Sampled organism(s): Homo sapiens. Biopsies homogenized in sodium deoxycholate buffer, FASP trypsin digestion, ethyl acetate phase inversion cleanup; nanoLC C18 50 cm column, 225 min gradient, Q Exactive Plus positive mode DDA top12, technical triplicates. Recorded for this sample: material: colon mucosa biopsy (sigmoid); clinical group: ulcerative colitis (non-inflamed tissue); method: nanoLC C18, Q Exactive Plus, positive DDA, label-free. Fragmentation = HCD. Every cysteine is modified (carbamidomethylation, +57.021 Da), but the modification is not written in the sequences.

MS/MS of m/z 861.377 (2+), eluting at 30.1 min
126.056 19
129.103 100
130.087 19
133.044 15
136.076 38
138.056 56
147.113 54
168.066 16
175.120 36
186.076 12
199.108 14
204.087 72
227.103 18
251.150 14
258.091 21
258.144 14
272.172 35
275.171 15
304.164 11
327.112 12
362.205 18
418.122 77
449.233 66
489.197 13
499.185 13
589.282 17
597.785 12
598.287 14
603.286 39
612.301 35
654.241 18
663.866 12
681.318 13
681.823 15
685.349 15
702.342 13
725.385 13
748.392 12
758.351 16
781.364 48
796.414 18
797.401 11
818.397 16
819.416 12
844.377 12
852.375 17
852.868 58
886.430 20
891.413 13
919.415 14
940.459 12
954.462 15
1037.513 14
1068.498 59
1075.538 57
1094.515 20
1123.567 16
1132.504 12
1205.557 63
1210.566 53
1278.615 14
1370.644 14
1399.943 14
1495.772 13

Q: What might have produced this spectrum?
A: CPCVHNNDLYSSGAK (very strong)

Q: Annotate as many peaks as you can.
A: 147.113 -> y1 +K, 275.171 -> y3 +GA, 362.205 -> y4 +S, 449.233 -> y5 +S, 612.301 -> y6 +Y, 725.385 -> y7 +L, 954.462 -> y9 +ND, 1068.498 -> y10 +N, 1205.557 -> y11 +H, 603.286 -> y11(2+), 781.364 -> y14(2+) +PCV, 258.091 -> b2 +CP, 418.122 -> b3 +C, 499.185 -> b8(2+), 129.103 -> y1-H2O, 130.087 -> y1-NH3, 258.144 -> y3-NH3, 133.044 -> a1, 852.375 -> parent-H2O(2+), 852.868 -> parent-NH3(2+), 136.076 -> imm(Y)